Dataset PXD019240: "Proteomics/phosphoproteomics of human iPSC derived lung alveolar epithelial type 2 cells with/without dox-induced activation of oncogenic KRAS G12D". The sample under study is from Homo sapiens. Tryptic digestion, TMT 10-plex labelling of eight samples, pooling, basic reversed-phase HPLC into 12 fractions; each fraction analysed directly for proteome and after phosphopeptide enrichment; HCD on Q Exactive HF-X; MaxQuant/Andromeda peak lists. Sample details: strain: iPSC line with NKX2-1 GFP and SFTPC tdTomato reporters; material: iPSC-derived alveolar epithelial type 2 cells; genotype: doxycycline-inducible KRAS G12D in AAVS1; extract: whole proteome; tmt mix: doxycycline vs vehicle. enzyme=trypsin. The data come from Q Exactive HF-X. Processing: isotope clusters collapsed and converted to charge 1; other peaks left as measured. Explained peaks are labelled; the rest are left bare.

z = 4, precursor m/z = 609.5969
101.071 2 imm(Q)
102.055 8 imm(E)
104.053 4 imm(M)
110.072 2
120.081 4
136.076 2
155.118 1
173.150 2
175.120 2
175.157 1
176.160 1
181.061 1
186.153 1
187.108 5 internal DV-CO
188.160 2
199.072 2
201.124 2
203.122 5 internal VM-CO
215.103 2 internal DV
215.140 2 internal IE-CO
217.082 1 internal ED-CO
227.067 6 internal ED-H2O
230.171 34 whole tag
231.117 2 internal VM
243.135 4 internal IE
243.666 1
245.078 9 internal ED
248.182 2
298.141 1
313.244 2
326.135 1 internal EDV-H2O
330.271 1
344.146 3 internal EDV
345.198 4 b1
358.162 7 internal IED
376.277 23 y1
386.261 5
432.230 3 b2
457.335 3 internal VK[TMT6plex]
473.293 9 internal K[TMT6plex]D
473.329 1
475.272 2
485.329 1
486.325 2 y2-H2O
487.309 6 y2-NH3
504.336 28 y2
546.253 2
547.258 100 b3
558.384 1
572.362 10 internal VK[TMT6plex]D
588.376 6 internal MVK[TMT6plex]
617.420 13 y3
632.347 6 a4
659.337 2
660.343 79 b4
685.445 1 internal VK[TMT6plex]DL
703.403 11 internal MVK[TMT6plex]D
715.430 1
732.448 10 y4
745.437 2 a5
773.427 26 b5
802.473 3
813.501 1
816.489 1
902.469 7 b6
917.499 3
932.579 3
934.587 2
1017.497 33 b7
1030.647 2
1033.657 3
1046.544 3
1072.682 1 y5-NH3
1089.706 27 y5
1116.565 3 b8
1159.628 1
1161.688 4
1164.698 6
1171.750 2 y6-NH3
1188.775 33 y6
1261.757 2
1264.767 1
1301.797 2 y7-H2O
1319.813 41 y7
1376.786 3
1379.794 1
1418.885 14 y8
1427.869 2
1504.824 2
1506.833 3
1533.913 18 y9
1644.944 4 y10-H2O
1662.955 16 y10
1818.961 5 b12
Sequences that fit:
1. [TMT6plex]-DSDIIEDVMVK[TMT6plex]DLQK[TMT6plex] [0.99]
PTMs: a TMT 6/10/11-plex tag on the N-terminus, a TMT 6/10/11-plex tag on K11 and a TMT 6/10/11-plex tag on K15
Precursor error: -0.5 ppm
From protein: Endonuclease domain-containing 1 protein (ENDOD1, O94919)
Species: Homo sapiens
Precursor neutral mass: 2434.358 Da